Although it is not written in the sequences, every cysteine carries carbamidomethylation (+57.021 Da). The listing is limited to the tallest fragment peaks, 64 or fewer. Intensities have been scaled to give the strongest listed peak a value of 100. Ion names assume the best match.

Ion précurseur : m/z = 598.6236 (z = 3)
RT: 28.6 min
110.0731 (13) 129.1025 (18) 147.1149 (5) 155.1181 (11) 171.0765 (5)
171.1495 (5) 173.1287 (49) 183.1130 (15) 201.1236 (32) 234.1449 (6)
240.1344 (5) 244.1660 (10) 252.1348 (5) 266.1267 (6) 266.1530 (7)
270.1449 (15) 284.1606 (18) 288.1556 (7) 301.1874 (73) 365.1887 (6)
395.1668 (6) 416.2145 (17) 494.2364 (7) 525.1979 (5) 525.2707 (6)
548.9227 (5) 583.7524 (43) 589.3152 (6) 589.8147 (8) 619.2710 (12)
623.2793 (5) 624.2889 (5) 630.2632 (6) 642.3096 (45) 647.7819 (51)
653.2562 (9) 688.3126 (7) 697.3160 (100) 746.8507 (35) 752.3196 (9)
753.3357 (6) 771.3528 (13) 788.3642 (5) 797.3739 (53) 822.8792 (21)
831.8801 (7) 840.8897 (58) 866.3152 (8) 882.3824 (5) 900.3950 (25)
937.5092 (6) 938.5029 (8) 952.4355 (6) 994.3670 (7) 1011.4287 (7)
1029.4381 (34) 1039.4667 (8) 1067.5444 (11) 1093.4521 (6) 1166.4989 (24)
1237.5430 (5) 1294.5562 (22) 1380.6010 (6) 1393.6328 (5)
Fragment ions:
y1 +K 147.1149
y2 +P 244.1660
y3 +G 301.1874
y4 +D 416.2145
y6 +PE 642.3096
y7 +E 771.3528
y8 +E 900.3950
y9 +E 1029.4381
y10 +H 1166.4989
y10 2+ 583.7524
y11 +A 1237.5430
y11 2+ 619.2710
y12 +G 1294.5562
y12 2+ 647.7819
y13 +V 1393.6328
y13 2+ 697.3160
y14 2+ +V 746.8507
y15 2+ +T 797.3739
y16 2+ +S 840.8897
b2 +IS 201.1236
y1-H2O 129.1025
y7-H2O 753.3357
y8-H2O 882.3824
y9-H2O 1011.4287
y13-H2O 2+ 688.3126
y15-H2O 2+ 788.3642
y16-H2O 2+ 831.8801
b2-H2O 183.1130
b3-H2O 284.1606
a2 173.1287
int GAH 266.1267
int STV-H2O 270.1449
int STV 288.1556
int GAHE 395.1668
int HEEE 525.1979
imm(H) 110.0731
Assignment: ISTVVGAHEEEPEDGPK 0.99
Calculated mass: 1792.8479 Da | Precursor mass error: +0.6 ppm | Bond coverage: 15 of 16 | Species: Homo sapiens | Stretches of unproven order: P12-E13

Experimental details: Organism of origin: Homo sapiens. Precursors were fragmented using HCD.